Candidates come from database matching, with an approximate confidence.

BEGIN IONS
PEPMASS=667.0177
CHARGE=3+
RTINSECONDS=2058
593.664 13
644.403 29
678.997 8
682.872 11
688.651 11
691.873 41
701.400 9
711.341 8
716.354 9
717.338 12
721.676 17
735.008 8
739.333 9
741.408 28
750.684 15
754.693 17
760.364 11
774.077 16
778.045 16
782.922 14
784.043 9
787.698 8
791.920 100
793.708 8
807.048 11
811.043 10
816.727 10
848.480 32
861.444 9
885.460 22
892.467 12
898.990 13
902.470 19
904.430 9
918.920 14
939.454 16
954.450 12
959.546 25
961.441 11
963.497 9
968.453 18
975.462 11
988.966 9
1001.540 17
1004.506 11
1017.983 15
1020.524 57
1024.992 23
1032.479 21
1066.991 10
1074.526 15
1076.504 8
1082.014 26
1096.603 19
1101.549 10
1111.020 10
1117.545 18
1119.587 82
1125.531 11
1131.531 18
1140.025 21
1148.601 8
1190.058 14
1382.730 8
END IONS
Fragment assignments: y6+ (644.403) | y9+ (959.546) | y10+ (1096.603) | y13+ (1382.730) | y13++ (691.873) | y14++ (741.408) | y15++ (791.920) | y16++ (848.480) | y17++ (898.990) | y13-H2O++ (682.872) | y15-H2O++ (782.922)
Matches:
* DSTITVGTQHSLDPLTSVK	90%
Elemental formula: C85H143N23O32; Theoretical neutral mass: 1998.0269 Da; Precursor mass error: +2.2 ppm; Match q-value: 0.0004; Precursor neutral mass: 1998.031 Da; Residues the ladder does not order: D1-S2, G7-Q9, S11-D13, P14-K19

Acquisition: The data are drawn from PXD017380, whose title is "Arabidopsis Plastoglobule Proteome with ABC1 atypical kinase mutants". In terms of species, the sample is from Arabidopsis thaliana. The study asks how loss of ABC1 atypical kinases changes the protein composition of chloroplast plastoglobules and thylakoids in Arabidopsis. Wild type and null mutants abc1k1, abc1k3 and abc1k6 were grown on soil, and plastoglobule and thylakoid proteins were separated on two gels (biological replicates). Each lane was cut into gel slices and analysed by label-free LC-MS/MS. Sample details: strain: Col-0; time: 2.5 weeks growth; medium: soil, 16 hour photoperiod. enzyme=trypsin. Acquisition was done on Q Exactive.